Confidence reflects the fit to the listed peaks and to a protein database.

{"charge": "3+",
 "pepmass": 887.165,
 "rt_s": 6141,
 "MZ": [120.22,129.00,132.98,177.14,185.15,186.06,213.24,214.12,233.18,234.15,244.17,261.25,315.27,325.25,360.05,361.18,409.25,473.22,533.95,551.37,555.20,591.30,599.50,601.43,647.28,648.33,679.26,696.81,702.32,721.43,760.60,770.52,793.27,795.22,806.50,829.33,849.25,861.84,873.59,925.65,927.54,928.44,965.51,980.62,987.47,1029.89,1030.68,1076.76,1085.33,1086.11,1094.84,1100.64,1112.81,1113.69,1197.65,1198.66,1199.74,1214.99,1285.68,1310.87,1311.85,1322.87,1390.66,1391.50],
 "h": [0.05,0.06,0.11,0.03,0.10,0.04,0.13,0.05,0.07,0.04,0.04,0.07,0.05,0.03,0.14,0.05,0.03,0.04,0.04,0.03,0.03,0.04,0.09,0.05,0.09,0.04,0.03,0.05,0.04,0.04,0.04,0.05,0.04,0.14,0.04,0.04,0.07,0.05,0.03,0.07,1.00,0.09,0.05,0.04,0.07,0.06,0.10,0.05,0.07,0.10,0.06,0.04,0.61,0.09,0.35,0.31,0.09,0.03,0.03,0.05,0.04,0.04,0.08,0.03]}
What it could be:
- VLFLQGGGSGQFSAIPLNLIGLKDSK	probable, 90%
Formula: C122H199N31O35
Backbone bonds with an ion: 10 of 25
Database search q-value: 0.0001
Observed mass: 2658.473 Da
Matched peaks:
129.00 → y1-H2O
185.15 → a2
213.24 → b2
360.05 → b3
361.18 → b3 M+1
473.22 → b4
599.50 → y11++
601.43 → b5
647.28 → y6
648.33 → y6 M+1
873.59 → y8
987.47 → y9
1029.89 → y21++
1100.64 → y10
1197.65 → y11
1198.66 → y11 M+1
1310.87 → y12
1311.85 → y12 M+1

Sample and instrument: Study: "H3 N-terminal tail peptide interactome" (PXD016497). The biological source of the sample is Xenopus laevis. The protease used was trypsin. Mass spectrometer: Orbitrap Fusion. Fragmentation method: HCD. Expect fragment mass errors of up to 0.5 m/z.